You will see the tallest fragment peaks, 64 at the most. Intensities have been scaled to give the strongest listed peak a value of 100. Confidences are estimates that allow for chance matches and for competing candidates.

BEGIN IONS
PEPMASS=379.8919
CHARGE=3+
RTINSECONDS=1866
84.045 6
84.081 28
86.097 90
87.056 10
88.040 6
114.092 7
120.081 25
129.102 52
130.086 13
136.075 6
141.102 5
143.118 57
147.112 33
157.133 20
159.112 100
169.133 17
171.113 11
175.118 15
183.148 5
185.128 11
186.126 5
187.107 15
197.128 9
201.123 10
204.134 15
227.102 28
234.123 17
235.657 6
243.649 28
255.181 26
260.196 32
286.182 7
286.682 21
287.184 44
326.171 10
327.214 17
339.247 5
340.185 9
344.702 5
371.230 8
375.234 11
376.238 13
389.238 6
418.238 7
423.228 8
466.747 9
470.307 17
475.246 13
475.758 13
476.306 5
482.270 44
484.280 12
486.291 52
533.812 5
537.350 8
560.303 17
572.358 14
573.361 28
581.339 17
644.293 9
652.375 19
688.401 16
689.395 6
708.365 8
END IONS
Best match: AVRPLDPEIK
Confidence in the match: 0.99
Molecular formula: C51H88N14O15; Mass error: -1.3 ppm; Explained intensity: 46%; Cleavages seen: 8 of 9; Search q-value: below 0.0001; Protein: MICOS complex subunit MIC60 (100123668, A0A7M7LUE4); Observed mass: 1136.654 Da; Order not fixed by the main ion series: P4-L5
Fragment annotation: imm. L/I = 86.097, a(2) = 143.118, y(1)-H2O = 129.102, y(4) = 486.291, int. RPLD = 482.270, y(1) = 147.112, y(2) = 260.196, imm. K-NH3 = 84.081, y(4)^2 = 243.649, b(6) = 652.375, b(3) = 327.214, y(1)-NH3 = 130.086, y(8)^2 = 484.280, b(2) = 171.113, int. PLD = 326.171, int. PEI = 340.185, y(3)-H2O = 371.230, b(5) = 537.350, imm. D = 88.040, imm. E-H2O = 84.045, y(3) = 389.238, y(9)^2 = 533.812

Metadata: This sample is of Nasonia vitripennis origin. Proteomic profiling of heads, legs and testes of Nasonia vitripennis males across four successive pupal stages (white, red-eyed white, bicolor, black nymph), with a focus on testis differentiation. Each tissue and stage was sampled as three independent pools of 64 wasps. Proteolysis: trypsin. Which instrument? Q Exactive HF.